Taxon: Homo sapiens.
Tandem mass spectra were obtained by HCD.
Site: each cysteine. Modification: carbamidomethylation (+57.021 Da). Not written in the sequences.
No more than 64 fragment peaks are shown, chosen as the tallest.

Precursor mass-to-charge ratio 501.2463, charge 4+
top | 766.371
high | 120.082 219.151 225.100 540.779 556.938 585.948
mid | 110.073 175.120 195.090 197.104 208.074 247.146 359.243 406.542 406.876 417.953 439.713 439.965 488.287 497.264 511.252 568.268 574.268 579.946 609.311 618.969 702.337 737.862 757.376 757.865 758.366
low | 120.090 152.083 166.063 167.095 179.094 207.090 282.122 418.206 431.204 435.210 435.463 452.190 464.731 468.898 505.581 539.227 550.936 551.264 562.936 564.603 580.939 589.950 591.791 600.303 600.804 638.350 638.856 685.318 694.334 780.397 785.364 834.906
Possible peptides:
1. FVSHGAGEHSGRYEELAR (confident)
Mods: none
Precursor error: +5.4 ppm
Intensity explained: 84%
Backbone bonds with an ion: 13 of 17
Protein match: Monoglyceride lipase (MGLL, Q99685)
Protein positions: 46-63
Protein's organism: Homo sapiens
Precursor neutral mass: 2000.956 Da
Order not fixed by the main ion series: G7-E8, G11-R12, Y13-E14, L16-A17
Assigned peaks: 110.073 is immonium H; 120.082 is immonium F; 167.095 is internal HG-CO; 175.120 is y1; 195.090 is internal HG; 197.104 is internal SH-CO; 207.090 is internal SH-H2O; 219.151 is a2; 225.100 is internal SH; 247.146 is b2; 282.122 is internal SHG; 359.243 is y3; 406.542 is y10 3+; 406.876 is y10 3+ M+1; 417.953 is y15 4+; 418.206 is y15 4+ M+1; 439.713 is y16 4+; 439.965 is y16 4+ M+1; 488.287 is y4; 497.264 is y8 2+; 511.252 is y14 3+; 540.779 is y9 2+; 556.938 is y15 3+; 585.948 is y16 3+; 600.303 is y5-NH3; 609.311 is y10 2+; 618.969 is y17 3+; 702.337 is y12 2+; 737.862 is y13 2+; 757.865 is y14-NH3 2+; 758.366 is y14-NH3 2+ M+1; 766.371 is y14 2+; 780.397 is y6; 785.364 is b8; 834.906 is y15 2+